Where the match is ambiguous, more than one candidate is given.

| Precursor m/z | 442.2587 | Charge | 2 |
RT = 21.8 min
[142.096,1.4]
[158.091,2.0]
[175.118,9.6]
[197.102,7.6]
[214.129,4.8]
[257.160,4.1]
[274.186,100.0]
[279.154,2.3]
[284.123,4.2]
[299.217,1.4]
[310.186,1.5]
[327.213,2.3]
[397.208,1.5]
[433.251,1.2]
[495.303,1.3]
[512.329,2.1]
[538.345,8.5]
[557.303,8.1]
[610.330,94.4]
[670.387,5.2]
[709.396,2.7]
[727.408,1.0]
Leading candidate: GRLPADVR (firm)
Molecular formula: C37H66N14O11
Calculated mass: 882.5035 Da
Matched intensity: 95%
Bond coverage: 5 of 7
Stretches of unproven order: G1-R2, P4-A5
Annotation:
y2	274.186
b6	610.330
y1	175.118
y5	557.303
b2-NH3	197.102
y6	670.387
b2	214.129
internal-PAD	284.123
y2-NH3	257.160
b7	709.396
b3	327.213
y5++	279.154
y1-NH3	158.091
b3-NH3	310.186
internal-LPAD	397.208
a3	299.217
b5	495.303
prec-H2O++	433.251

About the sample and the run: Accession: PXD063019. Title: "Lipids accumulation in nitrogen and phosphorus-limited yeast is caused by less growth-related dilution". The study covers Yarrowia lipolytica and Rhodotorula toruloides. The sample: strain: IFO0880; material: cells; method: label-free data-dependent acquisition, Orbitrap Fusion Lumos. The protein sample was treated with trypsin for digestion. Precursor fragmentation: HCD.